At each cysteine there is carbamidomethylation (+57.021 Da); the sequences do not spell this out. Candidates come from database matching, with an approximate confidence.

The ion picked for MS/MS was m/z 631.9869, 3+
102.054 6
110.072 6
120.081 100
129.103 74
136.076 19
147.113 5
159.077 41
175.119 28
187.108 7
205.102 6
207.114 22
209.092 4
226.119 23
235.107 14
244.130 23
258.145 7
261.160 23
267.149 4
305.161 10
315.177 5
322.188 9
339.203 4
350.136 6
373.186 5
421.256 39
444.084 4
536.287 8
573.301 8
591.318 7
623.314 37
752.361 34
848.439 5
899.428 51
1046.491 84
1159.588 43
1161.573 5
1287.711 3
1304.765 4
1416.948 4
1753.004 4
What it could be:
#1 TGVSFDKLFFESDVFR, 99%
Modified residues: none; Calculated mass: 1892.9309 Da; Precursor error: +4.2 ppm; Share of listed intensity explained: 76%; Bond coverage: 11 of 15; Protein match: Arginine--tRNA ligase (argS, A0AA87TEW0); Residues: 260-275; Measured neutral mass: 1892.939 Da; Residues whose order the peaks leave open: T1-G2, S4-K7
Fragment ions:
- y1, 175.12
- y2, 322.19
- y3, 421.26
- y4, 536.29
- y5, 623.31
- y6, 752.36
- y7, 899.43
- y8, 1046.49
- y9, 1159.59
- b2, 159.08
- b3, 258.15
- b8, 848.44
- y2-NH3, 305.16
- internal VS, 187.11
- internal SF-CO, 207.11
- internal SF, 235.11
- internal DK, 244.13
- internal LF, 261.16
- internal SFD, 350.14
- immonium E, 102.05
- immonium F, 120.08

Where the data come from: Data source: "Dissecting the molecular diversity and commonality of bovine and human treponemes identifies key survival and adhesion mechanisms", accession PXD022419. Enzyme used for proteolysis: trypsin. What were the spectra measured on? Q Exactive.